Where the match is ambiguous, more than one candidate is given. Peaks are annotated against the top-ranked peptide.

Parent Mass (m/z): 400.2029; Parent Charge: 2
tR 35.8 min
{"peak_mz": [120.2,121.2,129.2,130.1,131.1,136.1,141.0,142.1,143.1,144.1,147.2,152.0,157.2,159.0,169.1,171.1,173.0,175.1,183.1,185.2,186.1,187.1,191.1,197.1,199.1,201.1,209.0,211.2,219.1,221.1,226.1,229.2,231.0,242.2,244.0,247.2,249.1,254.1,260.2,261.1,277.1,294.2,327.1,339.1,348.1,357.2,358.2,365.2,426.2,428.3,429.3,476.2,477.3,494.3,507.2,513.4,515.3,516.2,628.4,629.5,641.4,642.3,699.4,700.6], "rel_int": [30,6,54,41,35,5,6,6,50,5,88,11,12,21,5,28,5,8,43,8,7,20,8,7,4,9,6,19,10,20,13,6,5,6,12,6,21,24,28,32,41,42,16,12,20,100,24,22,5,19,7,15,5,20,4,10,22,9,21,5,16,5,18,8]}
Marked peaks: y1 = 147.2, y2 = 294.2, y3 = 365.2, y4 = 494.3, y5 = 641.4, b2 = 159.0, y1-H2O = 129.2, y4-H2O = 476.2, b2-H2O = 141.0, b2-NH3 = 142.1, F immonium = 120.2, y5 M+1 = 642.3
Peptide: GTFEAFK (prob. 99%)
Molecular formula: C38H54N8O11; Theoretical neutral mass: 798.3912 Da; Precursor mass error: +0.1 ppm; Cleavages seen: 5 of 6; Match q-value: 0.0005; Protein: DUF4334 domain-containing protein (MSMEG_6352, A0R5X9); Position in protein: 6-12; Organism: Mycolicibacterium smegmatis; Stretches of unproven order: G1-T2

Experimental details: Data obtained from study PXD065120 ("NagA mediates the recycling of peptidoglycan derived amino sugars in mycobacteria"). Taxonomy: Mycolicibacterium smegmatis. Recorded for this sample: material: whole cells; medium: Middlebrook 7H9; time: mid-exponential phase (OD600 0.8); genotype: nagA deletion mutant. Protein digestion was performed with trypsin. What were the spectra measured on? Orbitrap Fusion. Fragment tolerance: 0.5 m/z.